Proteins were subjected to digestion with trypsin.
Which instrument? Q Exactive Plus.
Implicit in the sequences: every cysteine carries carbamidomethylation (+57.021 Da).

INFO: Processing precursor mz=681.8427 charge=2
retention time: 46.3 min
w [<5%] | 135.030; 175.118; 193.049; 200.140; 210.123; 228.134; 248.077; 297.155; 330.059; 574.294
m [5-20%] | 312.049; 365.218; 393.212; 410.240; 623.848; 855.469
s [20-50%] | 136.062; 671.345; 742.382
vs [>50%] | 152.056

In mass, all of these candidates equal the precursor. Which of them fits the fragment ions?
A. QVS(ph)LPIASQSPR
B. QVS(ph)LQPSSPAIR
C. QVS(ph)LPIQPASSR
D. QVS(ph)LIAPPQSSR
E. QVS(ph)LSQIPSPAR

(D)

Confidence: 99%
Peaks accounted for: 671.345 is y6, 742.382 is y7, 855.469 is y8, 410.240 is b4-98, 200.140 is a2, 574.294 is y5, 175.118 is y1, 210.123 is b2-18, 297.155 is b3-98, 228.134 is b2